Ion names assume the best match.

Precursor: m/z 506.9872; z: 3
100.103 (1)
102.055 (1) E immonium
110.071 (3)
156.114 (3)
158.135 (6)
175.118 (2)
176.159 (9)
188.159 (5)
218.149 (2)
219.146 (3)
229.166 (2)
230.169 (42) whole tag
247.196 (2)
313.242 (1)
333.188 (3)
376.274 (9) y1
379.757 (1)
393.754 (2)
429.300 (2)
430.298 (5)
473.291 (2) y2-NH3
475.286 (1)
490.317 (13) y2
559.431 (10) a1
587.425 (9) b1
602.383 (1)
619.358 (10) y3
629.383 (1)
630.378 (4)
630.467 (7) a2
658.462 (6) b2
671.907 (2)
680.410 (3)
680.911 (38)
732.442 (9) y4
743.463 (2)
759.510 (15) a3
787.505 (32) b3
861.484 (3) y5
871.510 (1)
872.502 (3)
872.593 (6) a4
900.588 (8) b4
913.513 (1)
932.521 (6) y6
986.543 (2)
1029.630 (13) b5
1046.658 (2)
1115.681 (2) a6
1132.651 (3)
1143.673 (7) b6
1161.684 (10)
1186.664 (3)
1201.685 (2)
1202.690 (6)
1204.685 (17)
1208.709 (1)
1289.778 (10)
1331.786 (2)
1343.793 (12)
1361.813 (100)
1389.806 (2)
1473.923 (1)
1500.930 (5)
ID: (+229.16)-K(+229.16)AELENK(+229.16)
Probability: 99%
Lower-ranked matches: none in contention
Calculated monoisotopic mass: 1517.9386 Da
Mass error: +0.8 ppm
Explained intensity: 42%
Backbone bonds with an ion: 6 of 6
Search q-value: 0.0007
Source protein: W2 domain-containing protein (NEMVEDRAFT_v1g241916, A7S047)
Protein's organism: Nematostella vectensis
Order not shown by the fragments: none

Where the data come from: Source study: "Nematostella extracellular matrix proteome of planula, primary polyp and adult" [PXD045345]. This sample is of Nematostella vectensis origin. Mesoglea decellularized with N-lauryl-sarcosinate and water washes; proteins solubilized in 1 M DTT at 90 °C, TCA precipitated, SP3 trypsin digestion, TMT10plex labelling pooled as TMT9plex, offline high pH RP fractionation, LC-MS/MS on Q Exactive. The sample: material: decellularized mesoglea (extracellular matrix). Proteins were subjected to digestion with trypsin. Data were collected on Q Exactive.